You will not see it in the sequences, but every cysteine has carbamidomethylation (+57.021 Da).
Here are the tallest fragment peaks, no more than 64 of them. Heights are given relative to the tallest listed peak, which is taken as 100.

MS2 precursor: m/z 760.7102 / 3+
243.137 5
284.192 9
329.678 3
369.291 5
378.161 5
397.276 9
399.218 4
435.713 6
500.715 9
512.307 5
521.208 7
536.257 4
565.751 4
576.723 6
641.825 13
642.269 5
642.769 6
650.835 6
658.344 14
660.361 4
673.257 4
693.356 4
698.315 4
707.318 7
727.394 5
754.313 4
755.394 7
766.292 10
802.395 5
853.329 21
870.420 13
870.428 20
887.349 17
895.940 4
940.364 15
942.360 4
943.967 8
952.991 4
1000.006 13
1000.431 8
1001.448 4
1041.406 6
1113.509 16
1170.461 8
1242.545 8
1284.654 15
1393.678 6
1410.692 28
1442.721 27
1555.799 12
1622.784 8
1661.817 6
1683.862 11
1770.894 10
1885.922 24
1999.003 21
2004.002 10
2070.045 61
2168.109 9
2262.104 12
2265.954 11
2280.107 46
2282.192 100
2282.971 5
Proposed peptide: FETLQLHVGQEQPDPVTDAR, 90%
Mods: none | Share of listed intensity explained: 25% | Backbone bonds with an ion: 6 of 19 | Observed mass: 2279.109 Da | Stretches of unproven order: F1-E2, L4-Q5, L6-E11, P13-D14, P15-R20
Fragment matches:
243.137 5 unknown
284.192 9 unknown
329.678 3 y6++
369.291 5 unknown
378.161 5 b3
397.276 9 unknown
399.218 4 unknown
435.713 6 y8++
500.715 9 unknown
512.307 5 unknown
521.208 7 unknown
536.257 4 unknown
565.751 4 unknown
576.723 6 unknown
641.825 13 b11++
642.269 5 unknown
642.769 6 unknown
650.835 6 unknown
658.344 14 y6
660.361 4 unknown
673.257 4 unknown
693.356 4 unknown
698.315 4 unknown
707.318 7 unknown
727.394 5 unknown
754.313 4 unknown
755.394 7 unknown
766.292 10 unknown
802.395 5 unknown
853.329 21 unknown
870.420 13 unknown
870.428 20 y8
887.349 17 unknown
895.940 4 unknown
940.364 15 unknown
942.360 4 unknown
943.967 8 unknown
952.991 4 unknown
1000.006 13 unknown
1000.431 8 unknown
1001.448 4 unknown
1041.406 6 unknown
1113.509 16 unknown
1170.461 8 unknown
1242.545 8 unknown
1284.654 15 unknown
1393.678 6 b12-NH3
1410.692 28 b12
1442.721 27 unknown
1555.799 12 unknown
1622.784 8 b14
1661.817 6 y15
1683.862 11 unknown
1770.894 10 unknown
1885.922 24 y17-NH3
1999.003 21 unknown
2004.002 10 y18
2070.045 61 unknown
2168.109 9 unknown
2262.104 12 unknown
2265.954 11 unknown
2280.107 46 precursor
2282.192 100 unknown
2282.971 5 unknown
Probable second peptide in the scan: LVAIDSQLGTPAEGKPFGEGPAK, charge 3, m/z 761.40; its peaks: b4 397.28, b5 512.31, b7 727.39, y13 1284.65, y15 1442.72, y16 1555.80, y17 1683.86, y18 1770.89, y20 1999.00, y21 2070.05

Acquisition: Peptides were produced with trypsin as the protease.